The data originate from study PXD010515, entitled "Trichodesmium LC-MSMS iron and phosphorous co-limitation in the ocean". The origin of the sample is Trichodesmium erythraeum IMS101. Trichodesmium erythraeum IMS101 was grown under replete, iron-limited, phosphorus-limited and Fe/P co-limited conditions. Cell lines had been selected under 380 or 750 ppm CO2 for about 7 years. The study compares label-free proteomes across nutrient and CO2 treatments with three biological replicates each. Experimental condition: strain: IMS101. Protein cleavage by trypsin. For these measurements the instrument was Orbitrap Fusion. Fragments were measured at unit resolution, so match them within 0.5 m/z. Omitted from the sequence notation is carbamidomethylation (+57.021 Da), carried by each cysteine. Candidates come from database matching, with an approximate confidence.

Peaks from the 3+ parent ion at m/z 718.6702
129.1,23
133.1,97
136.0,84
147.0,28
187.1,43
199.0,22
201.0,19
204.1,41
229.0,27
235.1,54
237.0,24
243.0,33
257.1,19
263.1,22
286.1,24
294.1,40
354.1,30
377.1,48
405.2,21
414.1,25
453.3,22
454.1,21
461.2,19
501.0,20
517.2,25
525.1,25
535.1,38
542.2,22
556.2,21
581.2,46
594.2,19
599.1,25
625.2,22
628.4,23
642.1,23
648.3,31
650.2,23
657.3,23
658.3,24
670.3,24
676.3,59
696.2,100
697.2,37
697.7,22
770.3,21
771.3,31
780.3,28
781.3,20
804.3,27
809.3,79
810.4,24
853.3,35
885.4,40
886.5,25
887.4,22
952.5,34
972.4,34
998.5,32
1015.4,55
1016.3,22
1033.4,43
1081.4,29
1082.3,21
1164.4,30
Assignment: GMLWHGGGGLDTYLDSAEFK - 90%
Mods: none; Chemical formula: C97H140N24O30S; Calculated mass: 2152.9888 Da; Backbone bonds with an ion: 10 of 19; Precursor neutral mass: 2152.989 Da
Fragment ions: 147.0 [y1 +K], 294.1 [y2 +F], 581.2 [y5 +SAE], 696.2 [y6 +D], 809.3 [y7 +L], 972.4 [y8 +Y], 556.2 [y16+++], 625.2 [b5], 853.3 [b9], 1081.4 [b11 +LD], 129.1 [y1-H2O], 1164.4 [b12-H2O], 405.2 [y7++ or y3-H2O], 136.0 [imm Y], 697.2 [y6 M+1], 810.4 [y7 M+1], 1082.3 [b11 M+1]